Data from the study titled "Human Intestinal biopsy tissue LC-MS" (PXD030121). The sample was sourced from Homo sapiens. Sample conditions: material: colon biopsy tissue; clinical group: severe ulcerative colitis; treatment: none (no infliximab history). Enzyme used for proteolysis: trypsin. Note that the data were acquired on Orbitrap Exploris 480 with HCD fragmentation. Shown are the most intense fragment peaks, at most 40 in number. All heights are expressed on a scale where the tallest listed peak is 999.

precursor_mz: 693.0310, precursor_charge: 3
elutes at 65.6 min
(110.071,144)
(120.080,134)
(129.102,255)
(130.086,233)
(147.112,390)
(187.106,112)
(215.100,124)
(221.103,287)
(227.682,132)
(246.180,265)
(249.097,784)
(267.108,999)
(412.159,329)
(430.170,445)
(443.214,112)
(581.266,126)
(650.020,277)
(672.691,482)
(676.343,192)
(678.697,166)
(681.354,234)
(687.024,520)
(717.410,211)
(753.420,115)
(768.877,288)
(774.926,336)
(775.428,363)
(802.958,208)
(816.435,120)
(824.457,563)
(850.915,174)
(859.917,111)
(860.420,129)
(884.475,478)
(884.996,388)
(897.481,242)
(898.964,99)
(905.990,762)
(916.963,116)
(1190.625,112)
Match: EHYVDLK[+43.0058]DRPFFAGLVK [very low, 35%]
Explained peaks: imm. H 110.071, imm. F 120.080, y1-H2O 129.102, y1-NH3 130.086, y1 147.112, VD-CO internal 187.106, VD internal 215.100, y2 246.180, b2-H2O 249.097, b2 267.108, b3-H2O 412.159, b3 430.170, y16(3+) 650.020, p-H2O(3+) 687.024, y12(2+) 717.410, y13(2+) 774.926, y13(2+) iso1 775.428, y14(2+) 824.457, b14-H2O(2+) 850.915, b14(2+) 859.917, b14(2+) iso1 860.420, y15-NH3(2+) 897.481, y15(2+) 905.990